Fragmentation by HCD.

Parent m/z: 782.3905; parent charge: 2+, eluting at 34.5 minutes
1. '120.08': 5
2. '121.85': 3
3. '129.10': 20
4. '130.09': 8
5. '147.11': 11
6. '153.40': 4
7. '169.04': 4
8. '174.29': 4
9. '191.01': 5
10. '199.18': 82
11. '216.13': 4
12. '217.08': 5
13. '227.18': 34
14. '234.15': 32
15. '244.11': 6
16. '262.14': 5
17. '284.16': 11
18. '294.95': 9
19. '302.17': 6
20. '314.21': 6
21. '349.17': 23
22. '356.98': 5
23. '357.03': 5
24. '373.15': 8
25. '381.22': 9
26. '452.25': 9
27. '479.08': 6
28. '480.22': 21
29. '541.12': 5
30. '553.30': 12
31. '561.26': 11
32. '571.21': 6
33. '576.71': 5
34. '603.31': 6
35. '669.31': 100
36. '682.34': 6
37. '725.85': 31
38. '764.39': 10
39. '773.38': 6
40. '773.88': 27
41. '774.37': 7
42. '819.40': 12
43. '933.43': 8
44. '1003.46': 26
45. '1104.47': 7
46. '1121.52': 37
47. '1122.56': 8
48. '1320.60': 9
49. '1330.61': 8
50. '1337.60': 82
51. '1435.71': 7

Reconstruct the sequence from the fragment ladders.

Neutral mass 1562.766 Da (precursor m/z 782.3905, 2+).

y ladder, read from the C-terminal end, beginning with water plus a proton (19.018):
y1 147.11: +128.09 = K
y2 234.15: +87.04 = S
y3 381.22: +147.07 = F
y4 452.25: +71.03 = A
y5 553.30: +101.05 = T
y6 682.34: +129.04 = E
y7 819.40: +137.06 = H
y8 933.43: +114.03 = N
y10 1121.52: +188.09 = maybe S + T; order not shown
y12 1337.60: +216.08 = maybe D + T, or E + S; order not shown
MH+ minus the last y ion: 226.17 = tentatively L/I + L/I

The b-ion series, read from the N-terminus, with a start of 1.007 (one proton):
b2 227.18: +226.17 = tentatively L/I + L/I
b3 314.21: +87.03 = S
b(n) 1330.61: +1016.40 = a gap (residues unknown)
Mass difference, last b ion to MH+ minus H2O: 215.15 = a gap (residues unknown)

Joining the ladders at b 314.21 and y 1121.52: 129.05 = E

Partial sequence: <226.17>SE<188.09>NHETAFSK.

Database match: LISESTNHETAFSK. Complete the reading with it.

226.17 Da is LI, whose residues add up to 226.168.
188.09 Da is ST, whose residues add up to 188.080.
Total: 1562.758 Da calculated, 1562.766 Da from the precursor.

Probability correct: 0.99
Fragment matches:
y12++: 669.31
a2+: 199.18
y12+: 1337.60
y10+: 1121.52
b2+: 227.18
y2+: 234.15
y13++: 725.85
precursor-NH3++: 773.88
y1-H2O+: 129.10
y5+: 553.30
y7+: 819.40
y1+: 147.11
y10++: 561.26
y3+: 381.22
y4+: 452.25
y8+: 933.43
y1-NH3+: 130.09
b12+: 1330.61
precursor-H2O++: 773.38
y6+: 682.34
b3+: 314.21
internal SE: 217.08
imm F: 120.08
y2-H2O+: 216.13